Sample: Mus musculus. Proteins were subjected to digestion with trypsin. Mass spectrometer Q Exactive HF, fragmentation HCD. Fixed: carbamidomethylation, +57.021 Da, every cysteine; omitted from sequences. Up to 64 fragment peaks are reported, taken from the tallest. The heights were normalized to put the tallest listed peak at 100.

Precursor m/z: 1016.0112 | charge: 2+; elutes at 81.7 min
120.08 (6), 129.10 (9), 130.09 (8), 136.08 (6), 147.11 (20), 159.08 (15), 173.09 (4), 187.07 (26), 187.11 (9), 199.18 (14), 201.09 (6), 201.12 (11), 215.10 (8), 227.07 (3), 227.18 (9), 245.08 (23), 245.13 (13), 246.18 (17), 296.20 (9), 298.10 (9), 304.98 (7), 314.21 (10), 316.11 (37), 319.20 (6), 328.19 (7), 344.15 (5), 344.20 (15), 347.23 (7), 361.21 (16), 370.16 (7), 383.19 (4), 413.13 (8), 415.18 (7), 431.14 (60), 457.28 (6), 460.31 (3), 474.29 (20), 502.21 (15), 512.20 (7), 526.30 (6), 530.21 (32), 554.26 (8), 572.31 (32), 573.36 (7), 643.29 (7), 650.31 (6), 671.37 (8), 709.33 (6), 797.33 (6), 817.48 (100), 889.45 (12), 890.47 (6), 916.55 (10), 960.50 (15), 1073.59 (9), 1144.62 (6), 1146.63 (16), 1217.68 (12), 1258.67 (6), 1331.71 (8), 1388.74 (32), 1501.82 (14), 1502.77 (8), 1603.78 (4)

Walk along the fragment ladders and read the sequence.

The neutral mass is 2030.008 Da for the 2+ precursor at m/z 1016.0112.

y-ion series, C-terminus onward, starting at 19.018 (water plus a proton):
y1 147.11: +128.09 = K
y2 246.18: +99.07 = V
y3 361.21: +115.03 = D
y4 474.29: +113.08 = L/I
y5 573.36: +99.07 = V
y7 817.48: +244.12 = a gap that may be F + P, or L/I + M (this step gives no order)
y8 916.55: +99.07 = V
y10 1146.63: +230.08 = a gap that may be E + T (this step gives no order)
y11 1217.68: +71.05 = A
y12 1331.71: +114.03 = N
y13 1388.74: +57.03 = G
y14 1501.82: +113.08 = L/I
Gap between the last y ion and the whole peptide (MH+): 529.20 = an open gap

Stepping through the b ions from the N-terminus, beginning from a proton (1.007):
b? 187.07: +186.06 = a gap that may be W, or A + D, or E + G (this step gives no order)
b? 316.11: +129.04 = E
b? 431.14: +115.03 = D
b? 530.21: +99.07 = V
b? 643.29: +113.08 = L/I

Together the steps give [186.06 Da]EDVLGNA[230.08 Da]V[244.12 Da]VLDVK, with each open stretch written as its mass. L is written for L/I.

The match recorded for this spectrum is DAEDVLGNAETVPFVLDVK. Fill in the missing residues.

Gap 186.06 -> DA (186.064)
Gap 230.08 -> ET (230.090)
Gap 244.12 -> PF (244.121)
The peptide's calculated mass is 2030.021 Da.

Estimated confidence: 0.99
Assigned peaks: 147.11 y1 +K; 246.18 y2 +V; 361.21 y3 +D; 474.29 y4 +L; 573.36 y5 +V; 817.48 y7 +PF; 916.55 y8 +V; 1146.63 y10 +ET; 1217.68 y11 +A; 1331.71 y12 +N; 1388.74 y13 +G; 1501.82 y14 +L; 187.07 b2 +DA; 316.11 b3 +E; 431.14 b4 +D; 530.21 b5 +V; 643.29 b6 +L; 129.10 y1-H2O; 130.09 y1-NH3; 298.10 b3-H2O; 413.13 b4-H2O; 512.20 b5-H2O; 797.33 b8-NH3; 159.08 a2; 502.21 a5; 173.09 int(AE-CO); 187.11 int(DV-CO); 201.09 int(AE); 201.12 int(TV); 215.10 int(DV); 227.07 int(ED-H2O); 245.08 int(ED); 245.13 int(PF); 328.19 int(DVL); 344.15 int(EDV); 344.20 int(VPF); 415.18 int(AEDV); 457.28 int(PFVL); 572.31 int(PFVLD); 671.37 int(PFVLDV); 120.08 immonium F
Probable co-eluting peptide: LISLTDENALAGNEELTVK, 2+, precursor 1015.53. Ions: 227.18 b2; 314.21 b3; 347.23 y3; 460.31 y4; 889.45 y8; 960.50 y9; 1144.62 y11; 1258.67 y12; 1603.78 y15